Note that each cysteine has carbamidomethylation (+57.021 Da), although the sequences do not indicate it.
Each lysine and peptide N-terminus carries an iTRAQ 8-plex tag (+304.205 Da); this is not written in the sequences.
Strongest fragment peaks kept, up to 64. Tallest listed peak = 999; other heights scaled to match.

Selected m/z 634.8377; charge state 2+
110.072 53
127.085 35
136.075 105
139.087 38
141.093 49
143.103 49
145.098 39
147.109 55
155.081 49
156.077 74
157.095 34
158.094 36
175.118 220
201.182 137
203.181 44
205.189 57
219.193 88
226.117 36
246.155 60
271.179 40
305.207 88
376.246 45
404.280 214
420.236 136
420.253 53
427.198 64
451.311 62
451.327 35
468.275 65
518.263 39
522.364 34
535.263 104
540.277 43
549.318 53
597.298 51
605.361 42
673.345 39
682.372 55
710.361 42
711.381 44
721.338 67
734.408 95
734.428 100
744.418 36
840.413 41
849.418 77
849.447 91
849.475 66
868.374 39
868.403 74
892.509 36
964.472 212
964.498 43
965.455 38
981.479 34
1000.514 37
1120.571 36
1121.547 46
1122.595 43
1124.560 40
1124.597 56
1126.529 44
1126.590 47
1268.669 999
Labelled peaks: 175.118 (y1 +R), 734.428 (y6), 849.447 (y7 +D), 420.236 (b1 +D), 535.263 (b2 +D), 721.338 (b4 +EG), 868.403 (b5 +F), 981.479 (b6 +I), 158.094 (y1-17), 271.179 (y2-17), 1268.669 (prec)
Top hit: DDEGFIIR
Conf.: 0.99
Mods: only the fixed ones
Formula: C49[13C]7H89N14[15N]O18
Matched intensity: 38%
Backbone bonds with an ion: 6 of 7
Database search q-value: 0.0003
Species: Felis catus
Observed mass: 1267.661 Da

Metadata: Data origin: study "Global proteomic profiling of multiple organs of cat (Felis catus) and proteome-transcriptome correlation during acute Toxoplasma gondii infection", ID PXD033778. This one is from Felis catus. Sample details: time: 7 days post-infection. Digestion: trypsin. Source instrument: TripleTOF 5600.